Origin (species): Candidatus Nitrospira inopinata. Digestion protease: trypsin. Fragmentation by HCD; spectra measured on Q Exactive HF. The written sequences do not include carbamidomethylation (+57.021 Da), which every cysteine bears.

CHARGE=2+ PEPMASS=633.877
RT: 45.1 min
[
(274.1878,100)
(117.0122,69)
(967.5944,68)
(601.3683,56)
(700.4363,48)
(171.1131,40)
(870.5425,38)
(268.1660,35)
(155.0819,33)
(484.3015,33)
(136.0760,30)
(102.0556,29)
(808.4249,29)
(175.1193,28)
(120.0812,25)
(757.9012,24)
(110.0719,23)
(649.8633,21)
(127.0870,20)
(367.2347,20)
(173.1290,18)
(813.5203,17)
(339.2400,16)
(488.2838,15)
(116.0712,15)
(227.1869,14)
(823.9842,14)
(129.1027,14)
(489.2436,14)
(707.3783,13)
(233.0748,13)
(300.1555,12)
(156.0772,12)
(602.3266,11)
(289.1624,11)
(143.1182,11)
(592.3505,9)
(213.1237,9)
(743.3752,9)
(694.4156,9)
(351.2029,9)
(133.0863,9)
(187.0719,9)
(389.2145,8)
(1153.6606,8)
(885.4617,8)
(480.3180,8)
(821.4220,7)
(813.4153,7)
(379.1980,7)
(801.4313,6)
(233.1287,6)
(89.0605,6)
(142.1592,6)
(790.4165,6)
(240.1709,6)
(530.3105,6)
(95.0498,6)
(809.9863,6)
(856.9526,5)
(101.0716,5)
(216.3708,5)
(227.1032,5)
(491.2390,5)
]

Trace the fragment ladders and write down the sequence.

Precursor neutral mass is 1265.739 Da (m/z 633.877, charge state 2+).

Take water plus a proton (19.018) as the start and read the y series from the C-terminus:
y1 175.1193: +156.1015 = R
y2 274.1878: +99.0685 = V
y3 389.2145: +115.0267 = D
y4 488.2838: +99.0693 = V
y5 601.3683: +113.0845 = L/I
y6 700.4363: +99.0680 = V
y7 813.5203: +113.0840 = L/I
y8 870.5425: +57.0222 = G
y9 967.5944: +97.0519 = P
y? 1153.6606: +186.0662 = a gap (could be W, or A + D, or E + G, in either order)
Going from the last y ion to the whole peptide (MH+): 113.09 = L/I

The b ions, taken from the N-terminus, build up from a proton (1.007):
b2 171.1131: +170.1058 = a gap (could be A + V, or G + L/I, in either order)
b3 300.1555: +129.0424 = E

From b 171.1131, y 1153.6606 and the neutral mass: 57.02 = G

The sequence assigned to this spectrum is LGEPGLVIVDVR, and its computed mass is 1265.734 Da. The steps do not tell L from I, so the letters chosen there are not shown by the ladders.

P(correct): 0.99
Interpreted peaks: 102.0556 immonium E, 127.0870 int(PG-CO), 143.1182 a2, 155.0819 int(PG), 171.1131 b2, 175.1193 y1, 187.0719 int(GE), 227.1032 int(EP), 268.1660 int(PGL), 274.1878 y2, 300.1555 b3, 367.2347 int(PGLV), 379.1980 b4-H2O, 389.2145 y3, 480.3180 int(PGLVI), 484.3015 y9++, 488.2838 y4, 601.3683 y5, 700.4363 y6, 813.5203 y7, 870.5425 y8, 967.5944 y9, 1153.6606 y11